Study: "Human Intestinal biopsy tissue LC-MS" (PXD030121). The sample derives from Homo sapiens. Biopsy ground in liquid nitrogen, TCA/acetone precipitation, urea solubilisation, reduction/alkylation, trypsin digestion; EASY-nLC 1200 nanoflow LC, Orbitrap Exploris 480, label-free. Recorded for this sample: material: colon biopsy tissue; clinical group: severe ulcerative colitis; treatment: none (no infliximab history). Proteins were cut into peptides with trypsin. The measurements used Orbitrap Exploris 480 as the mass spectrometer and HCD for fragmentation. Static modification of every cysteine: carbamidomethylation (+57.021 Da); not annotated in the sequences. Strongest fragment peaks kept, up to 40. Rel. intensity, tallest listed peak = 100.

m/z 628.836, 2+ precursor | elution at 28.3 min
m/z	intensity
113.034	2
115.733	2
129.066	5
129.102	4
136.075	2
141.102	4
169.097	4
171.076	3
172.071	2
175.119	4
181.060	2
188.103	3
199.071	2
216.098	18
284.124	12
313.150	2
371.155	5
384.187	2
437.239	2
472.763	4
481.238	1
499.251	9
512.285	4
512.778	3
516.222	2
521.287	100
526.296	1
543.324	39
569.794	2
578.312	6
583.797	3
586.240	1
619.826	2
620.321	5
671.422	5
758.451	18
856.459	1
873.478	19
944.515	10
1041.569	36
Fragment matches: y(1) +R at 175.119; y(5) at 543.324; y(6) +K at 671.422; y(7) +S at 758.451; y(8) +D at 873.478; y(8)^2 at 437.239; y(9) +A at 944.515; y(9)^2 at 472.763; y(10) +P at 1041.569; y(10)^2 at 521.287; y(11)^2 +N at 578.312; b(2) +TN at 216.098; b(3) +P at 313.150; b(4) +A at 384.187; b(6) +DS at 586.240; y(5)-NH3 at 526.296; y(8)-NH3 at 856.459; y(10)-H2O^2 at 512.285; y(10)-NH3^2 at 512.778; y(11)-NH3^2 at 569.794; b(2)-NH3 at 199.071; a(2) at 188.103; prec-H2O^2 at 619.826; prec-NH3^2 at 620.321; internal PA-CO at 141.102; internal PA at 169.097; internal PAD at 284.124; internal PADS at 371.155; internal PADSK at 499.251
Assignment: TNPADSKPGTIR
Match confidence: 0.99
Other possibilities: n/a
Elemental formula: C52H89N17O19
Share of listed intensity explained: 92%
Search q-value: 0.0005
Peptide ends: one end was not made by the enzyme